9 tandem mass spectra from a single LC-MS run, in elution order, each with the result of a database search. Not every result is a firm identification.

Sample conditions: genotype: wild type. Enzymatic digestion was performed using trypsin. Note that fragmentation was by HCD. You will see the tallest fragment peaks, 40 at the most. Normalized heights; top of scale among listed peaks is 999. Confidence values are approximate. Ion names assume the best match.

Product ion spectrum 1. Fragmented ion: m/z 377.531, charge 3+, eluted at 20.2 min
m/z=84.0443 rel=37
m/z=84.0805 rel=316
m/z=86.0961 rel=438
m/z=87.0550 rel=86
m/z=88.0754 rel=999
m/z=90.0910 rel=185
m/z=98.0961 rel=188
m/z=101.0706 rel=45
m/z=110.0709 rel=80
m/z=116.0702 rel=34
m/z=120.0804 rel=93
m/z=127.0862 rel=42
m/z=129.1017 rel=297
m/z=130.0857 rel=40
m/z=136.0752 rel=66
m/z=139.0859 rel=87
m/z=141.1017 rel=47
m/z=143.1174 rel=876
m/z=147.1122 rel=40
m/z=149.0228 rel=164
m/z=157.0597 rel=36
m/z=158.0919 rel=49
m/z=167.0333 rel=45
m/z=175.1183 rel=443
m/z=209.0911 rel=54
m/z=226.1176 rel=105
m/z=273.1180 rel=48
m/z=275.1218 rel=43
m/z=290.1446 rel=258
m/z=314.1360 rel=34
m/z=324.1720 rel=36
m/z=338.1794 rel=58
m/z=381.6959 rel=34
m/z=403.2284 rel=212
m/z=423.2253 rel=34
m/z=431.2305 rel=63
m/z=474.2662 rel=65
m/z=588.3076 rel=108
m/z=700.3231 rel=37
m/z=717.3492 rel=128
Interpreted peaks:
143.1174	a1
175.1183	y1
86.0961	imm(L/I)
84.0805	imm(K-NH3)
290.1446	y2
403.2284	y3
717.3492	y6
588.3076	y5
87.0550	imm(N)
474.2662	y4
158.0919	y1-NH3
273.1180	y2-NH3
700.3231	y6-NH3
84.0443	imm(E-H2O)
423.2253	y7^2
Sequence: [Carbamidomethyl]-LDKENAIDR
Certainty: 50%
Lower-ranked matches: [Carbamidomethyl]-LDKENALDR (25%)
Observed mass: 1129.571 Da

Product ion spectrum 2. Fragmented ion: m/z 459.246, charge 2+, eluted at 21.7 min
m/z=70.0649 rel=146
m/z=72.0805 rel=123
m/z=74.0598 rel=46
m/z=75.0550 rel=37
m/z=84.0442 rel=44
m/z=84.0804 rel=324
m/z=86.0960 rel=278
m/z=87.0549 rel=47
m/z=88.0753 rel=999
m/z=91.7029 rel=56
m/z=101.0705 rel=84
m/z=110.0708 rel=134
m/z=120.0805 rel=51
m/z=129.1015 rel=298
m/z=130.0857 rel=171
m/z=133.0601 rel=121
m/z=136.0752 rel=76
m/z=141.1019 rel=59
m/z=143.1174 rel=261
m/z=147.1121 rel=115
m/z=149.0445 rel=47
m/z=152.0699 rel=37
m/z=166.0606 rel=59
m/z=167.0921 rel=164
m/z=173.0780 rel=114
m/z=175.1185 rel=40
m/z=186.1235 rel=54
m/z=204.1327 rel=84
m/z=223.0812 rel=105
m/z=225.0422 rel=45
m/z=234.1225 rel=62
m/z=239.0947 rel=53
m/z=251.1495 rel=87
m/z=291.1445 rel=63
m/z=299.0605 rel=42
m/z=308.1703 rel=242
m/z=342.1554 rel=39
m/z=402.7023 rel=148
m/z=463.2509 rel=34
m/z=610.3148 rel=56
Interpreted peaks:
84.0804	imm(K-NH3)
129.1015	y1-H2O
86.0960	imm(L/I)
308.1703	b2
130.0857	y1-NH3
402.7023	y7^2
110.0708	imm(H)
147.1121	y1
204.1327	y2
610.3148	y6
186.1235	y2-H2O
120.0805	imm(F)
74.0598	imm(T)
463.2509	y5
Sequence: IH[Carbamidomethyl]FGTTGK
Certainty: 80%
Lower-ranked matches: [Carbamidomethyl]-IHFGTTGK (10%)
Observed mass: 916.477 Da

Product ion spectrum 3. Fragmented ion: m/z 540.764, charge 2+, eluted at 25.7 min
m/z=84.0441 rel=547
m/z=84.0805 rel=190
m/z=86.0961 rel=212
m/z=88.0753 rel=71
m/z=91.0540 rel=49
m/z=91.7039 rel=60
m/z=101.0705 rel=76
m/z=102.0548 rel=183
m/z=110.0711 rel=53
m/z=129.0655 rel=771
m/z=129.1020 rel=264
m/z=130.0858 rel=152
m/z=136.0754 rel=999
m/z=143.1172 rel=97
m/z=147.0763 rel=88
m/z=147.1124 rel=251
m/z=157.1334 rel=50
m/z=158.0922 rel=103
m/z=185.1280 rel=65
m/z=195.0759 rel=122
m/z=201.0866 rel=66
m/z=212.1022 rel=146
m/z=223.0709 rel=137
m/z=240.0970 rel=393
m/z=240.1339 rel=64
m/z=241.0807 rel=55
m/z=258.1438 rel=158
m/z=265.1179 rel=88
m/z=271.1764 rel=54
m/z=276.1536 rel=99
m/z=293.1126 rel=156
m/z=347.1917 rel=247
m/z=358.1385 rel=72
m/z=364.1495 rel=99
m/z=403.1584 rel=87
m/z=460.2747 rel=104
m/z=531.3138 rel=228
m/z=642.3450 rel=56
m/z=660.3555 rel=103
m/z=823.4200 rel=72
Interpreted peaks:
136.0754	imm(Y)
84.0441	imm(E-H2O)
240.0970	b2-H2O
129.1020	y1-H2O
147.1124	y1
347.1917	y3
531.3138	y5
86.0961	imm(L/I)
84.0805	imm(K-NH3)
102.0548	a1
258.1438	y2-H2O
293.1126	int YE
130.0858	y1-NH3
460.2747	y4
660.3555	y6
364.1495	int YEA
276.1536	y2
265.1179	int YE-CO
403.1584	b3-H2O
101.0705	imm(Q)
823.4200	y7
201.0866	int EA
185.1280	int AL
642.3450	y6-H2O
241.0807	b2-NH3
157.1334	int AL-CO
Sequence: EQYEALAEK
Certainty: 50%
Lower-ranked matches: EQYEAIAEK (50%)
Observed mass: 1079.513 Da

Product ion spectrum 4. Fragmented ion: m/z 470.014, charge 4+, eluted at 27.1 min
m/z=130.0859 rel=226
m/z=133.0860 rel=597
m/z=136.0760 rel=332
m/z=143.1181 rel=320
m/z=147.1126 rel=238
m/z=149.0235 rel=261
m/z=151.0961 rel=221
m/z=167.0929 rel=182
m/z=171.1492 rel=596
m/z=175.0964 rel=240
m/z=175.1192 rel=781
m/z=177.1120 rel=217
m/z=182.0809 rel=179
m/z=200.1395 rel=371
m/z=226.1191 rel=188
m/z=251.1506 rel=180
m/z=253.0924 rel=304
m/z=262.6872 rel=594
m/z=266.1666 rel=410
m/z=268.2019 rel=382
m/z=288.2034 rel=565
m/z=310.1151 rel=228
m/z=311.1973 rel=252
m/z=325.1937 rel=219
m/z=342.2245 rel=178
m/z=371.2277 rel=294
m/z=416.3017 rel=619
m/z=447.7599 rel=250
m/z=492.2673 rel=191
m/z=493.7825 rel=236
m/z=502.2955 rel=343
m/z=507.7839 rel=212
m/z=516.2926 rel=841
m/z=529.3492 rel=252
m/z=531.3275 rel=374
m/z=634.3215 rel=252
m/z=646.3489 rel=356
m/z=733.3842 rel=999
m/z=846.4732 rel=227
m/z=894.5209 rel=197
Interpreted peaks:
733.3842	y6
516.2926	b8^2
175.1192	y1
416.3017	y3
288.2034	y2
266.1666	y4^2
531.3275	y4
200.1395	y3-NH3^2
646.3489	y5
253.0924	int DH
447.7599	b7^2
846.4732	y7
325.1937	b2-NH3
507.7839	b8-NH3^2
894.5209	b7
492.2673	y8^2
251.1506	int HL
342.2245	b2
Sequence: [Carbamidomethyl]-RKPLNIDHLSDDKLR
Certainty: 75%
Observed mass: 1876.027 Da

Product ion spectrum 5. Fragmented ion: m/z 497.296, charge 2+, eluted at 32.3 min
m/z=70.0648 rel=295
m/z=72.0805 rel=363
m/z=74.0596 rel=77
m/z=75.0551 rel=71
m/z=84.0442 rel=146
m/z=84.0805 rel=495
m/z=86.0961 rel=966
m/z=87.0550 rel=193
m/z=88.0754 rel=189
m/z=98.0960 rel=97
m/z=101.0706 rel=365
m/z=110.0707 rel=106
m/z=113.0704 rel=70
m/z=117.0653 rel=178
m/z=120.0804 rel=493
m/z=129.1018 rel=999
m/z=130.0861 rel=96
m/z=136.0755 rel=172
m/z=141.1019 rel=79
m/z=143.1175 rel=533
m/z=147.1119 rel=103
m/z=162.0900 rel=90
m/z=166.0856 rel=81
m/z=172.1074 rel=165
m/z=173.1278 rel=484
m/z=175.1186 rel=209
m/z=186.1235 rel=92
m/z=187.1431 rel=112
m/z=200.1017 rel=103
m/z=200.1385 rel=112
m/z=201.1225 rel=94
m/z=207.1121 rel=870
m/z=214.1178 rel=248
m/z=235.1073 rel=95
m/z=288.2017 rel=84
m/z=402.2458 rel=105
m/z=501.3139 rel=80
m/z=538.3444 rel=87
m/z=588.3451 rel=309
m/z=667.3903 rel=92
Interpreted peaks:
129.1018	a1
86.0961	imm(L/I)
72.0805	imm(V)
214.1178	b2
175.1186	y1
84.0442	imm(E-H2O)
110.0707	imm(H)
667.3903	y5
186.1235	a2
538.3444	y4
288.2017	y2
Sequence: [Carbamidomethyl]-VGIEHLLR
Certainty: 55%
Observed mass: 992.577 Da

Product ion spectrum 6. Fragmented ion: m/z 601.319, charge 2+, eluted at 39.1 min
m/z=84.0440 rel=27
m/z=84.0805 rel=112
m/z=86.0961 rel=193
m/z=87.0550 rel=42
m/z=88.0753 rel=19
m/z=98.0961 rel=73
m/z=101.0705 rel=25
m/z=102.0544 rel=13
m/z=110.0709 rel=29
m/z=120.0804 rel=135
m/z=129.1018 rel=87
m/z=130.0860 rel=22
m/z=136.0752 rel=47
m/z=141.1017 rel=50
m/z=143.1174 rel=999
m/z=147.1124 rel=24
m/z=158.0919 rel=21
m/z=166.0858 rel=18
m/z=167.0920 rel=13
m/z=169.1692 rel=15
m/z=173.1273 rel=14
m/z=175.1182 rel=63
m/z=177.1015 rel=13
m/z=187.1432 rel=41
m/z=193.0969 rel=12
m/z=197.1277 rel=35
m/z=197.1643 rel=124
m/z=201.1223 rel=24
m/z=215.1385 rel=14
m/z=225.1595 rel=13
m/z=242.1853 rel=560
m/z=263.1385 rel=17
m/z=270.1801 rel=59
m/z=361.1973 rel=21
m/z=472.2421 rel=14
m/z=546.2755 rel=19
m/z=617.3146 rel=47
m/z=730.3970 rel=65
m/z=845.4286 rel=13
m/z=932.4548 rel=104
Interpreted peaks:
143.1174	a1
242.1853	a2
86.0961	imm(L/I)
932.4548	y8
730.3970	y6
175.1182	y1
270.1801	b2
617.3146	y5
87.0550	imm(N)
158.0919	y1-NH3
361.1973	y2
546.2755	y4
472.2421	b4
845.4286	y7
Sequence: [Carbamidomethyl]-LVSDIANAWR
Certainty: 75%
Observed mass: 1200.623 Da

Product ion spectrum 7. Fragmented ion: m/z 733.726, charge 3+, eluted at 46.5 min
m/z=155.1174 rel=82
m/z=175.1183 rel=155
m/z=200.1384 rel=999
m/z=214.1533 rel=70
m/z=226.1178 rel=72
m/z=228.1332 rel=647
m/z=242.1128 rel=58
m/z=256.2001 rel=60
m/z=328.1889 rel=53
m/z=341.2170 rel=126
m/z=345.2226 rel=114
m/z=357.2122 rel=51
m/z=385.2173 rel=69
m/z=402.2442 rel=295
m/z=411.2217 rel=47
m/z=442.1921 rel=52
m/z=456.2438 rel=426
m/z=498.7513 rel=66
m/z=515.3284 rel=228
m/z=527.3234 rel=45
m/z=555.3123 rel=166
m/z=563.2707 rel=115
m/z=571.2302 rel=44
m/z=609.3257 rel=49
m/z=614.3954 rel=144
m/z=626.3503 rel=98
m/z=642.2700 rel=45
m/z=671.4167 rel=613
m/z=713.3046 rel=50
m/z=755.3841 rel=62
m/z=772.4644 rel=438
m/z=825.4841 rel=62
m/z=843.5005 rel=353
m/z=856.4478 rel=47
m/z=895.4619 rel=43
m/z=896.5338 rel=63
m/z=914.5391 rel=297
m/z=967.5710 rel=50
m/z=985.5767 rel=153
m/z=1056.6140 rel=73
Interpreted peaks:
200.1384	a2
228.1332	b2
671.4167	y7
772.4644	y8
456.2438	b4
843.5005	y9
914.5391	y10
402.2442	y4
515.3284	y5
555.3123	b5
175.1183	y1
985.5767	y11
614.3954	y6
341.2170	b3
345.2226	y3
626.3503	b6
1056.6140	y12
385.2173	y4-NH3
896.5338	y10-H2O
825.4841	y9-H2O
755.3841	b7
967.5710	y11-H2O
Sequence: [Carbamidomethyl]-AVLDVAETGTEAAAATGVIGGIR
Certainty: 75%
Observed mass: 2198.156 Da

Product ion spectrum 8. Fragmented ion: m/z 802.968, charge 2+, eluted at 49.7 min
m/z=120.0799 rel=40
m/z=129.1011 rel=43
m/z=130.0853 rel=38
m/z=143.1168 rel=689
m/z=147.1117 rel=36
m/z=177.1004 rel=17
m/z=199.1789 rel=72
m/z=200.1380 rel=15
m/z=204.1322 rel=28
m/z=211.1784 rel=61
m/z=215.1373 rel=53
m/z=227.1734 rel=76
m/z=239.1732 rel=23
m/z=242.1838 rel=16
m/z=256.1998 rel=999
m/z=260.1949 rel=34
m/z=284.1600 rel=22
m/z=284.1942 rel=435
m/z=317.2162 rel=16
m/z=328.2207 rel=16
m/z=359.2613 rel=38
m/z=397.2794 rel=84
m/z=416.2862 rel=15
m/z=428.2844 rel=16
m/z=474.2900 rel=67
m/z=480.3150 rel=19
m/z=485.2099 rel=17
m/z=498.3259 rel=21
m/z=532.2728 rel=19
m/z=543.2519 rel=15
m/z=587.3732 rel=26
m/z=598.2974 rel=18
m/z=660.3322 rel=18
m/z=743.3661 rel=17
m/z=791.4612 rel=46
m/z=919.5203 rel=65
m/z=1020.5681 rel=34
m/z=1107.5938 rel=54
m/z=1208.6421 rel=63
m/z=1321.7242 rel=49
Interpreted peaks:
256.1998	a2
143.1168	a1
284.1942	b2
397.2794	b3
227.1734	int LL
199.1789	int LL-CO
474.2900	y4
919.5203	y9
1208.6421	y12
1107.5938	y11
215.1373	int LT
1321.7242	y13
791.4612	y7
129.1011	y1-H2O
120.0799	imm(F)
359.2613	y3
130.0853	y1-NH3
147.1117	y1
260.1949	y2
1020.5681	y10
587.3732	y5
498.3259	b4
480.3150	b4-H2O
328.2207	int LLT
242.1838	y2-H2O
Sequence: [Carbamidomethyl]-LLLTSTGAGFIDVIK
Certainty: 70%
Observed mass: 1603.921 Da

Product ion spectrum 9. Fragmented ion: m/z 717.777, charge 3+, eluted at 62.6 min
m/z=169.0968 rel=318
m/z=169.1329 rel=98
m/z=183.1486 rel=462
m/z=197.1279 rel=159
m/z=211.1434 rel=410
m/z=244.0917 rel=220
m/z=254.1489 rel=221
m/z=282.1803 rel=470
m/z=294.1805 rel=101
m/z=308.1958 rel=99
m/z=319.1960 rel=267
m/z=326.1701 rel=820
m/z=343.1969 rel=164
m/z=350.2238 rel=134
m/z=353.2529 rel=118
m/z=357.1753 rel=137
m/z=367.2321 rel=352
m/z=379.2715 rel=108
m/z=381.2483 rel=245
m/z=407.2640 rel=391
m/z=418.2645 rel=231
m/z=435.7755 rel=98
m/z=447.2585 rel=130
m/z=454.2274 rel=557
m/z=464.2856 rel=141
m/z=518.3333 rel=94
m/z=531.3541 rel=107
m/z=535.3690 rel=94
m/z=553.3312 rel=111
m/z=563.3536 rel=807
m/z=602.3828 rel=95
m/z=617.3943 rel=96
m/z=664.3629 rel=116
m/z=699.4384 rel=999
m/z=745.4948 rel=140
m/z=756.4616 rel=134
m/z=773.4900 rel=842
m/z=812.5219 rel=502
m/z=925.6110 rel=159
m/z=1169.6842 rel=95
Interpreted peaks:
699.4384	y7
773.4900	b7
326.1701	int PLD
563.3536	b5
454.2274	int PLDQ
812.5219	y8
282.1803	int IPA
183.1486	int PL-CO
211.1434	int PL
407.2640	int PLPV
367.2321	b3
169.0968	int PA
319.1960	y3
381.2483	int PAIV
418.2645	y4
254.1489	b2
244.0917	int DQ
197.1279	int PV
925.6110	y9
464.2856	b4
745.4948	a7
357.1753	int LDQ
350.2238	y7^2
664.3629	int PLPLDQ
553.3312	int PAIVTA
531.3541	y5
294.1805	int PVP
308.1958	int PLP
169.1329	int PV-CO
602.3828	y6
518.3333	y10-H2O^2
Sequence: [Carbamidomethyl]-VPLPVPLPLDQIIPAIVTAK
Certainty: 75%
Observed mass: 2150.309 Da